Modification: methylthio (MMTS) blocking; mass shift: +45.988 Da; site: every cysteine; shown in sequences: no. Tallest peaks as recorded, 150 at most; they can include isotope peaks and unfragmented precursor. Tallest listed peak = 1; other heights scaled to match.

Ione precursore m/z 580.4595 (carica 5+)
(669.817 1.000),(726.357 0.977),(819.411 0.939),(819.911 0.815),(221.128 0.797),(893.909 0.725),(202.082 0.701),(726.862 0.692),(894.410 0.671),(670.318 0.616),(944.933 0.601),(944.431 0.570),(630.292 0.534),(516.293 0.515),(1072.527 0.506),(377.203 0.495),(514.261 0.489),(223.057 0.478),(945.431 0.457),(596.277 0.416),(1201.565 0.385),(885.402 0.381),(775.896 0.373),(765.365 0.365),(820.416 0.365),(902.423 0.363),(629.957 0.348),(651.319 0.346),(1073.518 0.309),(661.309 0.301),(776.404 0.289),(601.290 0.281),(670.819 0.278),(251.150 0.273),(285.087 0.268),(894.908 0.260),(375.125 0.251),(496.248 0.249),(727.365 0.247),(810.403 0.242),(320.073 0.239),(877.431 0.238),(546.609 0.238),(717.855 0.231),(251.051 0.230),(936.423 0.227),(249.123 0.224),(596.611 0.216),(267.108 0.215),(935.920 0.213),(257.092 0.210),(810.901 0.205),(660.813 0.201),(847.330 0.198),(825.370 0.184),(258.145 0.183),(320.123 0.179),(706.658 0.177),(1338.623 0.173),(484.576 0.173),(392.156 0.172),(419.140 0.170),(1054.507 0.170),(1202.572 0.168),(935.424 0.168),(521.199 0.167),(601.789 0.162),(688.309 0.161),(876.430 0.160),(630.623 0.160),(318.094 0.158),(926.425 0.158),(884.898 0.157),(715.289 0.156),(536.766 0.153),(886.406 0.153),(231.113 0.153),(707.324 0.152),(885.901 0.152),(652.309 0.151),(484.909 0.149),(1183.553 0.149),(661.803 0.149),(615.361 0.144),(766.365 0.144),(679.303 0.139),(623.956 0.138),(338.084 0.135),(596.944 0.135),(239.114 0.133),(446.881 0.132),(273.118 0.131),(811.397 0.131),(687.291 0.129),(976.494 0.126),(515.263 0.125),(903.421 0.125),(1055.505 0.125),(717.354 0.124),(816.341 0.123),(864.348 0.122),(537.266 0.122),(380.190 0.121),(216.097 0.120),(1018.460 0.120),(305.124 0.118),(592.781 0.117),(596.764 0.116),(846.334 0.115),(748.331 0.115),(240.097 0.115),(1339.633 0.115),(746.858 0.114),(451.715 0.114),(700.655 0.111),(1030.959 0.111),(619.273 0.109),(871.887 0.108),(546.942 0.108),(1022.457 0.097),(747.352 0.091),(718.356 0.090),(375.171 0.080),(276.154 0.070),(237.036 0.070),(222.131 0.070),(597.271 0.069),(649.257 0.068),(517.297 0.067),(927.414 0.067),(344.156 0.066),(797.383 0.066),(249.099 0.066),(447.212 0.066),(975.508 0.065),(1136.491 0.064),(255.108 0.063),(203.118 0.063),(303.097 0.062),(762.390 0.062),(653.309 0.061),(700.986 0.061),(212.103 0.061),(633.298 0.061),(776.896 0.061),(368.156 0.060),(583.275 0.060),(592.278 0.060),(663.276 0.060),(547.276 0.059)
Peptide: SNW[+3.9949]EAGNTFTCSVLHEGLHNHHTEK
Confidence: high
Mods: oxidation to kynurenine on W3
Molecular formula: C122H180N38O41S2
Calculated mass: 2897.2610 Da
Mass error: +0.1 ppm
Matched intensity: 75%
Backbone bonds with an ion: 19 of 24
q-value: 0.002
Neutral mass: 2897.261 Da
Residues whose order the peaks leave open: S1-N2, A5-G6, N7-T8, G17-L18, E24-K25
Labelled peaks:
  202.082 b2
  216.097 internal NT
  223.057 internal TC-CO
  237.036 internal CS
  239.114 internal HT
  249.099 internal HE-H2O
  249.123 y4-NH3^2
  251.051 internal TC
  251.150 internal LH
  255.108 internal GNT-H2O
  258.145 y2-H2O
  267.108 internal HE
  273.118 internal GNT
  276.154 y2
  305.124 internal NW[+3.9949]
  320.073 internal TCS-H2O
  320.123 internal W[+3.9949]E
  338.084 internal TCS
  344.156 internal AGNT
  368.156 internal HTE
  377.203 y3
  380.190 internal LHE
  392.156 b3
  446.881 y11^3
  447.212 y11^3 iso1
  451.715 y7^2
  484.576 y12^3
  484.909 y12^3 iso1
  496.248 y4-H2O
  514.261 y4
  515.263 y4 iso1
  521.199 b4
  536.766 y9^2
  537.266 y9^2 iso1
  546.609 y14^3
  546.942 y14^3 iso1
  547.276 y14^3 iso2
  592.278 y10-H2O^2
  596.277 y15^3
  596.611 y15^3 iso1
  596.944 y15^3 iso2
  601.290 y10^2
  601.789 y10^2 iso1
  629.957 y16^3
  630.292 y16^3 iso1
  630.623 y16^3 iso2
  649.257 b6
  651.319 y5
  660.813 y11-H2O^2
  661.309 y11-NH3^2
  669.817 y11^2
  670.318 y11^2 iso1
  670.819 y11^2 iso2
  717.354 y12-H2O^2
  726.357 y12^2
  726.862 y12^2 iso1
  727.365 y12^2 iso2
  748.331 y6-NH3
  765.365 y6
  766.365 y6 iso1
  775.896 y13^2
  776.404 y13^2 iso1
  810.403 y14-H2O^2
  810.901 y14-H2O^2 iso1
  811.397 y14-H2O^2 iso2
  819.411 y14^2
  819.911 y14^2 iso1
  820.416 y14^2 iso2
  846.334 b8-H2O
  864.348 b8
  884.898 y15-H2O^2
  885.402 y7-NH3
  886.406 y7-NH3 iso1
  893.909 y15^2
  894.410 y15^2 iso1
  894.908 y15^2 iso2
  902.423 y7
  903.421 y7 iso1
  935.424 y16-H2O^2
  935.920 y16-NH3^2
  936.423 y16-NH3^2 iso1
  944.431 y16^2
  944.933 y16^2 iso1
  945.431 y16^2 iso2
  1054.507 y9-H2O
  1055.505 y9-H2O iso1
  1072.527 y9
  1183.553 y10-H2O
  1201.565 y10
  1202.572 y10 iso1
  1338.623 y11
  1339.633 y11 iso1

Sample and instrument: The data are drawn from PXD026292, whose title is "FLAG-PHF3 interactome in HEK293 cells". The sample was obtained from Homo sapiens. Conditions of this sample: strain: HEK293T; material: cells (anti-FLAG immunoprecipitate); time: 48 h after transfection; extract: glycine eluate, trypsin digest. enzyme=trypsin. The instrument was Q Exactive, and the fragmentation method was HCD.